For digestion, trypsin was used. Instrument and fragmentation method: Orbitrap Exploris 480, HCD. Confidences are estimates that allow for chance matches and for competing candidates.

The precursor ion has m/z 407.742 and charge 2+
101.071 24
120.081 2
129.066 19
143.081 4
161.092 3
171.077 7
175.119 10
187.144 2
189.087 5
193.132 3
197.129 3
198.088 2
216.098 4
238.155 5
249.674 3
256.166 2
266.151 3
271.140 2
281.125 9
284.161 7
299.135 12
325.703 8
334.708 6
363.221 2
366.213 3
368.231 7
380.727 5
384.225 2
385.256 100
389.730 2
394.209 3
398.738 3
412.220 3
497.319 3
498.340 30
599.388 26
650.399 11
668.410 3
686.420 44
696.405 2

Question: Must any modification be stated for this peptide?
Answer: None to report.

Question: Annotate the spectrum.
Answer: 175.119 (y1) | 385.256 (y3) | 498.340 (y4) | 249.674 (y4++) | 599.388 (y5) | 686.420 (y6) | 129.066 (b2) | 216.098 (b3) | 368.231 (y3-NH3) | 668.410 (y6-H2O) | 334.708 (y6-H2O++) | 198.088 (b3-H2O) | 299.135 (b4-H2O) | 412.220 (b5-H2O) | 101.071 (a2) | 398.738 (precursor-H2O++) | 161.092 (int. ST-CO) | 171.077 (int. ST-H2O) | 189.087 (int. ST)

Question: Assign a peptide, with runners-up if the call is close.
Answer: GASTIPLR (99%)

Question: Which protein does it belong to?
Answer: Dissimilatory adenylylsulfate reductase beta subunit (SAMN02745218_02690, A0A1M5D1G5, Desulfofundulus australicus), residues 74 to 81; the same sequence is also encoded elsewhere (other genes: 1).